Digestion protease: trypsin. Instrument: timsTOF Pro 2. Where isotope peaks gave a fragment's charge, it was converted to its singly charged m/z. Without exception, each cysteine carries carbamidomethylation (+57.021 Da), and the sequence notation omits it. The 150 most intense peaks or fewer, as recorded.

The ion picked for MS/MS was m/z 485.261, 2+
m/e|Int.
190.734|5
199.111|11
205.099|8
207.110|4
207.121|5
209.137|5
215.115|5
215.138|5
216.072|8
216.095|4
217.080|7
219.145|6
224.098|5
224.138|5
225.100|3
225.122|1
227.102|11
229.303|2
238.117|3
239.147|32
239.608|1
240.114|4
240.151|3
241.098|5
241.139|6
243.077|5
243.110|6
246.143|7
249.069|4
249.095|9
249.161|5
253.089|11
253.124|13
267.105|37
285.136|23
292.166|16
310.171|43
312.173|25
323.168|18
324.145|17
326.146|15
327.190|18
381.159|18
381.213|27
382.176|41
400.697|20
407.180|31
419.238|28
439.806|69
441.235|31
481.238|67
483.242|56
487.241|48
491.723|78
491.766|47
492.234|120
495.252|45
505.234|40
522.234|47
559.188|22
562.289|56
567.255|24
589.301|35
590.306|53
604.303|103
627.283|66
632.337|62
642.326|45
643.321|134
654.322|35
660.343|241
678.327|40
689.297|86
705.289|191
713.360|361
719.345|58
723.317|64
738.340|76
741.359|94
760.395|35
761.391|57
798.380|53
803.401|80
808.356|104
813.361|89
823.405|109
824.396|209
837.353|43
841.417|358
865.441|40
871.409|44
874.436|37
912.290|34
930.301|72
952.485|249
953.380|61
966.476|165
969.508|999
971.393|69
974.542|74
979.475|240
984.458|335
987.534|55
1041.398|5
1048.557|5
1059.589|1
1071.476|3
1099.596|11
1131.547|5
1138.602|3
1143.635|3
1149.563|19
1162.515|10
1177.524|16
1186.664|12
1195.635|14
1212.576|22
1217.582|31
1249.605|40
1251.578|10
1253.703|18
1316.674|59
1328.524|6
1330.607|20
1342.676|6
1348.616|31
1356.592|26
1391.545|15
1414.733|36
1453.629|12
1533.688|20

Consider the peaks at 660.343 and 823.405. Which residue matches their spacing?
The match is tyrosine (Y): gap 163.062, residue mass 163.063.

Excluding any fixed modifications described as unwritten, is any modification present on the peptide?
No, nothing to report.

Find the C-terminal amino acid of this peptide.
That is lysine (K).

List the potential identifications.
KQAFNAYK
Chance of being right: 99%
Not ruled out: none

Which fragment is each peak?
310.171 y2+, 381.213 y3+, 495.252 y4+, 642.326 y5+, 713.360 y6+, 841.417 y7+, 589.301 b5+, 660.343 b6+, 823.405 b7+, 292.166 y2-H2O+, 824.396 y7-NH3+, 239.147 b2-H2O+, 643.321 b6-NH3+, 969.508 parent+, 240.151 b2-H2O+ 13C

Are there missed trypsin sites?
1 (after K1).